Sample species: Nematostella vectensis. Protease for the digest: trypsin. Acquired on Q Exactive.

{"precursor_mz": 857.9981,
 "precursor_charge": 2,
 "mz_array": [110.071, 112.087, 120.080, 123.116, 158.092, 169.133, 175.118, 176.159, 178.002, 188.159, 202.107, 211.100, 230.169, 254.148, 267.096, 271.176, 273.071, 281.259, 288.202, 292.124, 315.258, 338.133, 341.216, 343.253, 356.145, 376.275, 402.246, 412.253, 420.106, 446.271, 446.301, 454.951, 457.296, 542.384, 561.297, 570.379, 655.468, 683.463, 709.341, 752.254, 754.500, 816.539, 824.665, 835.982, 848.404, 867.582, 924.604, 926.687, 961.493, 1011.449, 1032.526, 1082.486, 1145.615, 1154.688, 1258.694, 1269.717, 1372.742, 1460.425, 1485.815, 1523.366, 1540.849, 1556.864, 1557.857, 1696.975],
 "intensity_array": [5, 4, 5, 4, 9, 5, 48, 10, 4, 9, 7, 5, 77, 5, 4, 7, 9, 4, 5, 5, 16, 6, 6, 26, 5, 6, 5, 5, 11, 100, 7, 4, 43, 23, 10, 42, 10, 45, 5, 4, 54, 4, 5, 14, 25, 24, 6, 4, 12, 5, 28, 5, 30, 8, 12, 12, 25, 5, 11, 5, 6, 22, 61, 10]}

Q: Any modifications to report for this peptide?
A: Yes, the peptide is modified: a TMT 6/10/11-plex tag on the N-terminus.

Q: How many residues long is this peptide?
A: The peptide has 14 residues.

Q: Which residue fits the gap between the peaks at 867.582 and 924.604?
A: The peaks are 57.022 apart, matching glycine (G) with residue mass 57.021.

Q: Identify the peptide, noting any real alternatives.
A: [+229.1629]-LNLLAIGTEDGTLR (very strong)

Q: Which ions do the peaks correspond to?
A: 112.087 = Imm-R-17, 158.092 = y1-17, 175.118 = y1, 230.169 = tag ion, 271.176 = y2-17, 288.202 = y2, 315.258 = a1, 341.216 = NLL internal, 343.253 = b1, 412.253 = NLLA internal, 446.271 = y4, 457.296 = b2, 542.384 = a3, 561.297 = y5, 570.379 = b3, 655.468 = a4, 683.463 = b4, 754.500 = b5, 848.404 = y8, 867.582 = b6, 924.604 = b7, 961.493 = y9, 1032.526 = y10, 1145.615 = y11, 1154.688 = b9, 1258.694 = y12, 1269.717 = b10, 1372.742 = y13

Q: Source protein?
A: Lethal giant larvae homologue 2 domain-containing protein (NEMVEDRAFT_v1g85009, A7RKR7), residues 49 to 62.